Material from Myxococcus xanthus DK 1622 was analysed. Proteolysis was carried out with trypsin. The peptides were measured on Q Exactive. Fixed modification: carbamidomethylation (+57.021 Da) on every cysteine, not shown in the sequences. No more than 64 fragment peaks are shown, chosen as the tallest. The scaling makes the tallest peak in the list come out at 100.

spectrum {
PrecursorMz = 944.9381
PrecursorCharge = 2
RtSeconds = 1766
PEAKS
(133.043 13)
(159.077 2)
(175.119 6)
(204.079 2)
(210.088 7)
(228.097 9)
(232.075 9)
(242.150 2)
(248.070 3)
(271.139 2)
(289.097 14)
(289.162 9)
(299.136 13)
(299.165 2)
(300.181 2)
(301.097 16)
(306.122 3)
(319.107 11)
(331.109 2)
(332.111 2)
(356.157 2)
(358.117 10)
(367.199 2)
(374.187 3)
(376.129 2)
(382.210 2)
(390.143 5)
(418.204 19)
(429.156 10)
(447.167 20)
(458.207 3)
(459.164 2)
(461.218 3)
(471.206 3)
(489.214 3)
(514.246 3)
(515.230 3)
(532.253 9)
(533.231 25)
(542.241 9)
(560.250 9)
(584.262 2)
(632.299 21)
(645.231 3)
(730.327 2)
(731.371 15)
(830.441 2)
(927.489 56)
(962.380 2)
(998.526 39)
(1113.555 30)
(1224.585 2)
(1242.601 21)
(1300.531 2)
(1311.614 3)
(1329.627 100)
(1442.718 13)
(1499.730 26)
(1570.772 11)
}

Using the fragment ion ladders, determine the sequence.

The precursor has m/z 944.9381 and charge 2+, which gives a neutral mass of 1887.862 Da.

Reading from the C-terminal end, the y series starts at water plus a proton (19.018):
y1 175.119: +156.101 = R
y2 289.162: +114.043 = N
y3 418.204: +129.042 = E
y4 533.231: +115.027 = D
y5 632.299: +99.068 = V
y6 731.371: +99.072 = V
y7 830.441: +99.070 = V
y8 927.489: +97.048 = P
y9 998.526: +71.037 = A
y10 1113.555: +115.029 = D
y11 1242.601: +129.046 = E
y12 1329.627: +87.026 = S
y13 1442.718: +113.091 = L/I
y14 1499.730: +57.012 = G
y15 1570.772: +71.042 = A
From the final y ion to the full peptide (MH+): 318.10 = a gap that this step does not resolve

The b series is read from the N-terminus and starts from a proton (1.007):
b2 159.077: +158.070 = possibly A + S, or G + T
b3 319.107: +160.030 = C(+57.02)
b4 390.143: +71.036 = A
b5 447.167: +57.024 = G
b6 560.250: +113.083 = L/I
b(n) 962.380: +402.130 = a gap that this step does not resolve

These steps get as far as <gap 158.070>CAGLSEDAPVVVDENR, leaving the gaps open. Each L may be isoleucine.

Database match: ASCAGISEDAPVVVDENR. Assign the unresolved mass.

AS accounts for the 158.070 gap (calc. 158.069).
Its calculated mass is 1887.863 Da, and the precursor gives 1887.862.

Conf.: firm
Annotation:
133.043,immonium C(cam)
159.077,b(2)+
175.119,y(1)+
204.079,internal CA-CO
232.075,internal CA
242.150,internal AGI
248.070,internal SC
289.097,internal CAG
289.162,y(2)+
301.097,b(3)-H2O+
319.107,b(3)+
332.111,internal SED
376.129,internal SCAG
390.143,b(4)+
418.204,y(3)+
429.156,b(5)-H2O+
447.167,b(5)+
532.253,a(6)+
533.231,y(4)+
542.241,b(6)-H2O+
560.250,b(6)+
632.299,y(5)+
731.371,y(6)+
830.441,y(7)+
927.489,y(8)+
962.380,b(10)+
998.526,y(9)+
1113.555,y(10)+
1224.585,y(11)-H2O+
1242.601,y(11)+
1311.614,y(12)-H2O+
1329.627,y(12)+
1442.718,y(13)+
1499.730,y(14)+
1570.772,y(15)+